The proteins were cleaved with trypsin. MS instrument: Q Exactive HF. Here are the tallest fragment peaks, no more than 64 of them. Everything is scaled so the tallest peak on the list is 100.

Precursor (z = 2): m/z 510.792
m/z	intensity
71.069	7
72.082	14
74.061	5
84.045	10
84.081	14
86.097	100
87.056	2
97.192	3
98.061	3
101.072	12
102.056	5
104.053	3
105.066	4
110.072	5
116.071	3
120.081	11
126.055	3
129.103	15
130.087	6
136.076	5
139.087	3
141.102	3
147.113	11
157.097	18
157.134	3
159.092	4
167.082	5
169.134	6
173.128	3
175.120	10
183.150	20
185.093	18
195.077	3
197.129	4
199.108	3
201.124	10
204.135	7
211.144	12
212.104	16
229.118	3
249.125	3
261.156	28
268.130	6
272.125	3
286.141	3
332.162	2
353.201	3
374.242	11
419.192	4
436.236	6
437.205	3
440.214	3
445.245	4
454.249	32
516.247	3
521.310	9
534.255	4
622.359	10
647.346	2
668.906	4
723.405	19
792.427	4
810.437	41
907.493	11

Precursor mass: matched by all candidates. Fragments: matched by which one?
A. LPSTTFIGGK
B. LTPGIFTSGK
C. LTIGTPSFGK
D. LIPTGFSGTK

The answer is A. b and y ions matched: 12 for A, 4 for B, 4 for C and 3 for D.

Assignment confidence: 99%
Annotation:
imm(L/I) 86.097
y8 810.437
y9²⁺ 454.249
y3 261.156
a2 183.150
y7 723.405
internal PS-CO 157.097
internal PS 185.093
y1-H2O 129.103
imm(K-NH3) 84.081
b2 211.144
y9 907.493
imm(F) 120.081
y1 147.113
y4 374.242
y6 622.359
y5 521.310
y2 204.135
y1-NH3 130.087
internal PST-H2O 268.130
imm(T) 74.061
internal PS-H2O 167.082
internal PSTTF 534.255
y9-H2O²⁺ 445.245
y8-H2O 792.427
y7-H2O²⁺ 353.201
internal STTF 437.205
internal PST 286.141
internal TF 249.125
b6 647.346